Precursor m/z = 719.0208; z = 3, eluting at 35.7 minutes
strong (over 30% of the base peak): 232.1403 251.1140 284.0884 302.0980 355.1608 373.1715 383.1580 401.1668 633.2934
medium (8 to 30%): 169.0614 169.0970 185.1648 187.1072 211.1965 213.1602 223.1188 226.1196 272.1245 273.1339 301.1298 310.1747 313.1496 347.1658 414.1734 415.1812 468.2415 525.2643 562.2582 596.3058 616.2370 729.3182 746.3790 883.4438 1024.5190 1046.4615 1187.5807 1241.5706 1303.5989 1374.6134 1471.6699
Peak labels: 232.14 (y2 +GR) | 347.17 (y3 +D) | 562.26 (y5 +NT) | 633.29 (y6 +A) | 746.38 (y7 +L) | 883.44 (y8 +H) | 1046.46 (y9 +M[+31.9898]) | 1303.60 (y12 +GSI) | 302.10 (b3 +EGD) | 401.17 (b4 +V) | 169.06 (b2-H2O) | 284.09 (b3-H2O) | 383.16 (b4-H2O) | 373.17 (a4) | 169.10 (int AP) | 185.16 (int VI-CO) | 213.16 (int VI) | 226.12 (int PAG) | 272.12 (int GDV) | 313.15 (int PAGS)
Proposed peptide: EGDVIVAPAGSIM[+31.9898]HLANTDGR [90%]
Error: +1.4 ppm | Intensity explained: 57% | Backbone bonds with an ion: 10 of 20 | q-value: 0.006 | From protein: Cupin type-1 domain-containing protein (LOC123446973, A0A8I6X8S0) | Location: 268-288 | Taxon: Hordeum vulgare | Measured neutral mass: 2154.041 Da | Residues the ladder does not order: E1-D3, I5-A9, G10-I12, N17-T18, G20-R21

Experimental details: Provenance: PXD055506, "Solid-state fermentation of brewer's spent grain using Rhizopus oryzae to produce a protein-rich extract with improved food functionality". Organisms in this study: Hordeum vulgare and Rhizopus arrhizus. Digestion enzyme: trypsin. Mass spectrometer: Q Exactive HF. Fragmentation method: HCD.